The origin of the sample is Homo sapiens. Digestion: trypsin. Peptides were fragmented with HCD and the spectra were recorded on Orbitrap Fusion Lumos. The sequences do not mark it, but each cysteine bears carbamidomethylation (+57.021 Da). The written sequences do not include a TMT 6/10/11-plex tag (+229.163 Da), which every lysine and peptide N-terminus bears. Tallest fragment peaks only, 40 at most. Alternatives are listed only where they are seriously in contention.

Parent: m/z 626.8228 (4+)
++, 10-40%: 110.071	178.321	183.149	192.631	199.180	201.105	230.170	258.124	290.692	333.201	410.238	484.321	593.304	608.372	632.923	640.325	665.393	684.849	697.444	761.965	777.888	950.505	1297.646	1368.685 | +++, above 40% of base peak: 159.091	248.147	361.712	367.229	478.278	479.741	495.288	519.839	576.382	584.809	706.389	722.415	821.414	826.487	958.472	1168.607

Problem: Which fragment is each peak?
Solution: 478.278: y4, 593.304: y5 +D, 706.389: y6 +L, 821.414: y7 +D, 958.472: y8 +H, 479.741: y8^2, 1168.607: y10 +PI, 584.809: y10^2, 1297.646: y11 +E, 1368.685: y12 +A, 684.849: y12^2, 777.888: y13^2 +W, 367.229: b1 +H, 495.288: b2 +Q, 248.147: b2^2, 608.372: b3 +L, 665.393: b4 +G, 333.201: b4^2, 722.415: b5 +G, 361.712: b5^2, 410.238: b6^2 +P, 950.505: b7 +M, 640.325: y11-H2O^2, 258.124: WA internal, 110.071: immonium H, 159.091: immonium W, 230.170: tag ion

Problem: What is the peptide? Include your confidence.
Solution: HQLGGPMWAEPIHDLDFVGR (firm)

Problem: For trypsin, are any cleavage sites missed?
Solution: Missed cleavages: none.